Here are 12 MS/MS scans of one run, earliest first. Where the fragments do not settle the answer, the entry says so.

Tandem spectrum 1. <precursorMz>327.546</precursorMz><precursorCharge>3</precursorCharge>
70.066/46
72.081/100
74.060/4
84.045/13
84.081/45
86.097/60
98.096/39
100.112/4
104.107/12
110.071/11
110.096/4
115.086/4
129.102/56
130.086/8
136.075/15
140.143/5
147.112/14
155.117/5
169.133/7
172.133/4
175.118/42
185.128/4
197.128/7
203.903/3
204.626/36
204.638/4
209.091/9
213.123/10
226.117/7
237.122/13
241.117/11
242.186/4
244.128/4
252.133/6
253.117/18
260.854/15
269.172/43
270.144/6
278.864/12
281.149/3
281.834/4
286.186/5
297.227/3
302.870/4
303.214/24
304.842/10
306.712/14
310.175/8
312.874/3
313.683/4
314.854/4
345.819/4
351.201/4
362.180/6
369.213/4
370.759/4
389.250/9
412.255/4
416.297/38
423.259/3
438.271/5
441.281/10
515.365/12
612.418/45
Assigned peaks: nothing assigned
Top candidate: no confident match

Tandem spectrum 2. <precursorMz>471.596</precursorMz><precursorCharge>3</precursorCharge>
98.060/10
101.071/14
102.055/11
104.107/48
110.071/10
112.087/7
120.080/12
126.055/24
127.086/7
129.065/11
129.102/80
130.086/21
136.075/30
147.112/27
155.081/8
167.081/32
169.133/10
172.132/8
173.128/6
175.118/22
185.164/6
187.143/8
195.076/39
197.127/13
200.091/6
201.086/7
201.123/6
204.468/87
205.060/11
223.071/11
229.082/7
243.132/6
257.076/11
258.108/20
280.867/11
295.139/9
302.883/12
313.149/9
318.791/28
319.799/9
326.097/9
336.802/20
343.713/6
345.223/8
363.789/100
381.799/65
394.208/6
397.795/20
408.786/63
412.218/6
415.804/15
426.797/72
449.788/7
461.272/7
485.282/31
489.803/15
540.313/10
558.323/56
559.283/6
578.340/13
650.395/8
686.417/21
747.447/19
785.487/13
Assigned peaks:
147.112	y1
461.272	y5
558.323	y6
686.417	y7
343.713	y7^2+
785.487	y8
449.788	y9^2+
578.340	y12^2+
258.108	b2
129.102	y1-H2O
130.086	y1-NH3
540.313	y6-H2O
101.071	immonium Q
102.055	immonium E
Top candidate: (ac)-QSGAELVKPGASVK
Conf.: 0.85
Alternative assignments: something unlisted (confidence 0.15)

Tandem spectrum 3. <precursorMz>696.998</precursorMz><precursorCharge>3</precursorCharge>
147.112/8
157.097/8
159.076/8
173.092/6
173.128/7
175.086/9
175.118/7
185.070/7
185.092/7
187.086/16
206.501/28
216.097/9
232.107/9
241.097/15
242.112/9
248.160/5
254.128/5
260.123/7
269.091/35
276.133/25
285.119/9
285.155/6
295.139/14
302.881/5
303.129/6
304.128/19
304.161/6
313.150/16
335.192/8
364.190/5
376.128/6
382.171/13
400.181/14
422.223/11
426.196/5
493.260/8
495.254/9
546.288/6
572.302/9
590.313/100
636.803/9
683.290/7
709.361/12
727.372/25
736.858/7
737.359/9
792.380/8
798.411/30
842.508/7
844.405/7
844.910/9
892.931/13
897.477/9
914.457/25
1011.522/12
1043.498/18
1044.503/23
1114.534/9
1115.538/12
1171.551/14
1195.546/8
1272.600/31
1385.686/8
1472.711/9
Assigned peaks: nothing assigned
Top candidate: no confident match

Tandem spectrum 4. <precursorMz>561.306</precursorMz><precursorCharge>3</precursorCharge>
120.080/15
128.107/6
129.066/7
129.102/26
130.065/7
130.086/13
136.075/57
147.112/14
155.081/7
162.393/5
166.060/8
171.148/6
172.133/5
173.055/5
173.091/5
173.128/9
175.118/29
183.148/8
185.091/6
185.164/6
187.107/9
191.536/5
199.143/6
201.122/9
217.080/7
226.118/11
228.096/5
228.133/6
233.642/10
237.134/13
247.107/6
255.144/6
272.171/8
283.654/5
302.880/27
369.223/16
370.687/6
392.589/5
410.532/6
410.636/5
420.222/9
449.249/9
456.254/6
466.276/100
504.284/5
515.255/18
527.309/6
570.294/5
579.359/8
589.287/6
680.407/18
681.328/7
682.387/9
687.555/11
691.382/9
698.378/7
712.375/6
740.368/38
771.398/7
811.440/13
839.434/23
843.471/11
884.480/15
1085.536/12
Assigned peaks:
175.118	y1
272.171	y2
369.223	y3
466.276	y4
233.642	y4^2+
579.359	y5
680.407	y6
843.471	y7
515.255	b5
740.368	b7
370.687	b7^2+
839.434	b8
420.222	b8^2+
255.144	y2-NH3
449.249	y4-NH3
1085.536	b10-H2O
712.375	a7
811.440	a8
226.118	internal PQ
228.133	internal QV
136.075	immonium Y
Top candidate: GRAQ(deam)TPQVYTIPPPR
Conf.: 0.95
Alternative assignments: n/a

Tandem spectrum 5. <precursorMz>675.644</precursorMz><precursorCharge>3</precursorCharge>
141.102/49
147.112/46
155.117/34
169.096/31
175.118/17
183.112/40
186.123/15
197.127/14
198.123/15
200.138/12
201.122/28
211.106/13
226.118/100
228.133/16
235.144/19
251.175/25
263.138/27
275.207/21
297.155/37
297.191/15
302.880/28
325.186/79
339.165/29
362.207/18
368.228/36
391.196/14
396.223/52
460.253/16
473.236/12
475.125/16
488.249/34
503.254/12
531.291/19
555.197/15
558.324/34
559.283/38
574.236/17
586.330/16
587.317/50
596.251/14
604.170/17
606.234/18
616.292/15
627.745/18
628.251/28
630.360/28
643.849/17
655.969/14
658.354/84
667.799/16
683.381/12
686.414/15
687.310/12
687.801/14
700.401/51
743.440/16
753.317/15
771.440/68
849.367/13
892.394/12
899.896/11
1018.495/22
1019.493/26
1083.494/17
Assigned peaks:
147.112	y1
275.207	y2
627.745	y10^2+
169.096	b2
297.155	b3
396.223	b4
559.283	b5
658.354	b6
771.440	b7
141.102	a2
368.228	a4
531.291	a5
630.360	a6
743.440	a7
325.186	internal PQV
362.207	internal VYV
391.196	internal QVY
488.249	internal PQVY
587.317	internal PQVYV
700.401	internal PQVYVL
Top candidate: APQVYVLPPPEEEM(ox)TKK with an iron(III) ion in place of three protons (+52.911 Da) (unlocalised)
Conf.: 0.75
Alternative assignments: something unlisted (confidence 0.25)

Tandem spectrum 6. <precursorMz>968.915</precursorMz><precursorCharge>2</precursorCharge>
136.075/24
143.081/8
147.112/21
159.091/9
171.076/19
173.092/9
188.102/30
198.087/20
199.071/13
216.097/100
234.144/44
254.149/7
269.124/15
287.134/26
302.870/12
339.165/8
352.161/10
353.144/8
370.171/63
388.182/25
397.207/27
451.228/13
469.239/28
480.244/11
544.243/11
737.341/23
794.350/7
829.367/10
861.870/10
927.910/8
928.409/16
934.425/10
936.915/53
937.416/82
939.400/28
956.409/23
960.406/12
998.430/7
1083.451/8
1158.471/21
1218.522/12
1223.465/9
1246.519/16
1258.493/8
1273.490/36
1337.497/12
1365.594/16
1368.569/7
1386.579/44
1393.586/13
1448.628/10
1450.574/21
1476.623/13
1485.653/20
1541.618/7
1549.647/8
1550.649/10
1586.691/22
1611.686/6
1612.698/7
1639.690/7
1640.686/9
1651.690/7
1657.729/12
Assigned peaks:
147.112	y1
234.144	y2
397.207	y3
544.243	y4
998.430	y8
1337.497	y11
1450.574	y12
1549.647	y13
216.097	b2
287.134	b3
388.182	b4
737.341	b7
939.400	b9
1083.451	b11
1246.519	b12
1393.586	b13
480.244	y4-CH4SO
934.425	y8-CH4SO
1273.490	y11-CH4SO
1386.579	y12-CH4SO
1485.653	y13-CH4SO
1586.691	y14-CH4SO
1657.729	y15-CH4SO
198.087	b2-H2O
199.071	b2-NH3
269.124	b3-H2O
370.171	b4-H2O
469.239	b5-H2O
1476.623	b14-CH4SO
1639.690	b15-CH4SO
188.102	a2
1218.522	a12
1365.594	a13
936.915	prec-CH4SO^2+
960.406	prec-NH3^2+
173.092	internal TA
136.075	immonium Y
937.416	prec-CH4SO^2+ 13C
1550.649	y13 13C
1640.686	b15-CH4SO 13C
Top candidate: NTATVLDSDGSYFM(ox)YSK plus a sodium ion in place of a proton (+21.982 Da), site not determined
Conf.: 0.90
Alternative assignments: n/a

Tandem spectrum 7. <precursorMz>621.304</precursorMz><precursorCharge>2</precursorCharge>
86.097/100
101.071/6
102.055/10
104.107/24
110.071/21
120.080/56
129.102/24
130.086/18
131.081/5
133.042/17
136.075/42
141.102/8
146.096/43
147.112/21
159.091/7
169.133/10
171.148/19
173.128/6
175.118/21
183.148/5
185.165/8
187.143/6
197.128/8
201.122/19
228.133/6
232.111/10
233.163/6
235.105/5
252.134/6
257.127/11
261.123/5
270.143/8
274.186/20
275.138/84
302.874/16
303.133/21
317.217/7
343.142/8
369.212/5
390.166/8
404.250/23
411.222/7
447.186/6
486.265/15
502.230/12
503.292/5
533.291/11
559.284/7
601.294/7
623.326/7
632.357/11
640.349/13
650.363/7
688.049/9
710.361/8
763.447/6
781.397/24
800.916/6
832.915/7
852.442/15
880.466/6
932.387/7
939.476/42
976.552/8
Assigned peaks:
147.112	y1
317.217	y3
404.250	y4
533.291	y5
632.357	y6
852.442	y8
939.476	y9
303.133	b2
390.166	b3
447.186	b4
129.102	y1-H2O
130.086	y1-NH3
275.138	a2
235.105	internal FS
86.097	immonium L/I
102.055	immonium E
120.080	immonium F
136.075	immonium Y
Top candidate: (+26)-EFSGYVESGLK
Conf.: 0.85
Alternative assignments: something unlisted (confidence 0.15)

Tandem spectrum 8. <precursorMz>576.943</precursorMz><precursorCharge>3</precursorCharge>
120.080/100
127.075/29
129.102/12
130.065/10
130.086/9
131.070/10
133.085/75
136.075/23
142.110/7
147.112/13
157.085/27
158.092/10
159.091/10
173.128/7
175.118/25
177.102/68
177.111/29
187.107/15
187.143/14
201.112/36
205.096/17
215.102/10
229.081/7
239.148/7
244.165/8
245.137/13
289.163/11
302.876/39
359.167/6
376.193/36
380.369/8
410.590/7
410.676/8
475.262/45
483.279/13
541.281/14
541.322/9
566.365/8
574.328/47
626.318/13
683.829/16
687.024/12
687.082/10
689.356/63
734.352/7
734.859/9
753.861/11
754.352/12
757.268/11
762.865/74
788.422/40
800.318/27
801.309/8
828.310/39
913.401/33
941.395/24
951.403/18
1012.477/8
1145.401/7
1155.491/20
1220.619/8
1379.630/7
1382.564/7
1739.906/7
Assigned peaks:
175.118	y1
289.163	y2
376.193	y3
475.262	y4
574.328	y5
689.356	y6
788.422	y7
626.318	y11^2+
683.829	y12^2+
734.352	y13^2+
762.865	y14^2+
205.096	b2
757.268	b7
828.310	b8
941.395	b9
1155.491	b11
158.092	y1-NH3
359.167	y3-NH3
753.861	y14-H2O^2+
754.352	y14-NH3^2+
177.102	a2
800.318	a8
913.401	a9
187.107	internal VS
215.102	internal VD
120.080	immonium F
734.859	y13^2+ 13C
Top candidate: GFGTDEQAIVDVVSNR + a sodium ion in place of a proton (+21.982 Da) (site open)
Conf.: 0.90
Alternative assignments: n/a

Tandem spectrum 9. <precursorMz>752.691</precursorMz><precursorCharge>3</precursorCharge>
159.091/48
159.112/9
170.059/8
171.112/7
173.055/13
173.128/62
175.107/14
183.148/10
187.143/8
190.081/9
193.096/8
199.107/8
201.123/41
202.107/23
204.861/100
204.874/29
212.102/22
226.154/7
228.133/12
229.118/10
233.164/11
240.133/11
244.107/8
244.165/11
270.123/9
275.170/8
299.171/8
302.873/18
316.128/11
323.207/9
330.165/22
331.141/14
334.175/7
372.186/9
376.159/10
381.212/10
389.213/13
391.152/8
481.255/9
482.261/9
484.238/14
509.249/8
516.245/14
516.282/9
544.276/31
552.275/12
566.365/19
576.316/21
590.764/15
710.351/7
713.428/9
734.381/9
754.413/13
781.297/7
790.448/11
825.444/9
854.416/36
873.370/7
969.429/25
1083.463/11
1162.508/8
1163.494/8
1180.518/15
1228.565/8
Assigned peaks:
275.170	y2
389.213	y3
552.275	y4
969.429	y9
1083.463	y10
1180.518	y11
590.764	y11^2+
201.123	b2
330.165	b3
516.245	b4
372.186	y3-NH3
1162.508	y11-H2O
1163.494	y11-NH3
173.128	a2
334.175	internal IGY
159.091	immonium W
Top candidate: SLEWIGYINPNN(deam)GGTSYNQK
Conf.: 0.90
Alternative assignments: n/a

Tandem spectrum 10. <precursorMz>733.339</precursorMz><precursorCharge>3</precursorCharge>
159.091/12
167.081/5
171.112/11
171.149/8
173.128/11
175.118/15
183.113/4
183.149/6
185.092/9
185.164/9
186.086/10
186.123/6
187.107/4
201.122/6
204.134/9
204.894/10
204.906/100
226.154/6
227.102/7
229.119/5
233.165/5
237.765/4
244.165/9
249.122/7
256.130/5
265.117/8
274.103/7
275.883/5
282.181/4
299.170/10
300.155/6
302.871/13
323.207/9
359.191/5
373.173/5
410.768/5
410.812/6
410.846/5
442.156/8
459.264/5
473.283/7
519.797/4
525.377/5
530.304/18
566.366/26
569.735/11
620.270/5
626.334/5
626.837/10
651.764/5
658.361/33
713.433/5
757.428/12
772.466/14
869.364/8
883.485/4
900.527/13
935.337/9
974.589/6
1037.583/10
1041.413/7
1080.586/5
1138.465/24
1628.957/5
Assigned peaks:
204.134	y2
869.364	y8
1041.413	y10
1138.465	y11
569.735	y11^2+
171.112	b2
300.155	b3
186.123	y2-H2O
187.107	y2-NH3
159.091	immonium W
Top candidate: GLEWIGQIYPGDGDTNYN(deam)GK
Conf.: 0.70
Alternative assignments: GLEWIGQIYPGDGDTN(deam)YNGK (confidence 0.10); something unlisted (confidence 0.20)

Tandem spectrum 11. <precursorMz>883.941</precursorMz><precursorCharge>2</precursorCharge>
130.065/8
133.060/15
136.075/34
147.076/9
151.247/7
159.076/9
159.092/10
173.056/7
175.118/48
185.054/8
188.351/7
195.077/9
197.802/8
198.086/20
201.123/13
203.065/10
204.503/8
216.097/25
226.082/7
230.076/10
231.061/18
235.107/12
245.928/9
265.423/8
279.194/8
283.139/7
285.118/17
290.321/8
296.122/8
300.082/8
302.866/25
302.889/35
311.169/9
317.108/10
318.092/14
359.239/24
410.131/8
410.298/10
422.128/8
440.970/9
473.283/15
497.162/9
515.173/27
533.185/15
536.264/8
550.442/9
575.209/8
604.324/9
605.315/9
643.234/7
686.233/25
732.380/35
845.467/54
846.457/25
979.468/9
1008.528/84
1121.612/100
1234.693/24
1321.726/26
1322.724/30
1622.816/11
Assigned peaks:
175.118	y1
359.239	y3
473.283	y4
604.324	y5
732.380	y6
845.467	y7
1008.528	y8
1121.612	y9
1234.693	y10
1321.726	y11
231.061	b2
318.092	b3
533.185	b5
300.082	b3-H2O
515.173	b5-H2O
203.065	a2
198.086	internal SQ-H2O
201.123	internal SI
216.097	internal SQ
136.075	immonium Y
1322.724	y11 13C
Top candidate: DN(deam)SQSILYLQMNALR
Conf.: 0.95
Alternative assignments: n/a

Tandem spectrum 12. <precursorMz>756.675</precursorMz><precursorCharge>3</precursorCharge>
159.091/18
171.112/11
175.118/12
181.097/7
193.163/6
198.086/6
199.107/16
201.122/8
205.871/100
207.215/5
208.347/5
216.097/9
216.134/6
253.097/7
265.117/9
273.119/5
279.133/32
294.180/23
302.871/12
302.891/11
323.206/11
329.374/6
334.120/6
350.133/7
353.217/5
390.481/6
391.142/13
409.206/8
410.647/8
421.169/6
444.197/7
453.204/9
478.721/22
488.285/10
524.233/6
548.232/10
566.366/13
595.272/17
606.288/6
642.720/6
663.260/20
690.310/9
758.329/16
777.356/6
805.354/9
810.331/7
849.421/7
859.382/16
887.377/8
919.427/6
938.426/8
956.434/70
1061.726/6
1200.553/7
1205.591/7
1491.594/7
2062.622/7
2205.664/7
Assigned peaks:
294.180	y2
409.206	y3
524.233	y4
595.272	y5
758.329	y6
859.382	y7
956.434	y8
478.721	y8^2+
334.120	b2
391.142	b3
690.310	b5
938.426	y8-H2O
887.377	b7-H2O
350.133	internal YAD
548.232	internal PTYAD
663.260	internal PTYADD
159.091	immonium W
Top candidate: WM(ox)GWINTYSGVPTYADDFK isolated at M+1
Conf.: 0.90
Alternative assignments: W(ox)MGWINTYSGVPTYADDFK isolated at M+1 (confidence 0.10)

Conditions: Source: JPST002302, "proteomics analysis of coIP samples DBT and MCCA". Taxonomy: Mus musculus. Co-immunoprecipitation proteomics from mouse hearts to examine interaction partners of BCKDH complex component DBT and of MCCA in wild type versus mitolnc-deficient mice. Specific antibody pull-downs are compared with IgG control pull-downs, with three biological replicates per group, each analysed as several runs. The enzyme used for digestion was trypsin. Instrument and fragmentation method: Q Exactive, HCD.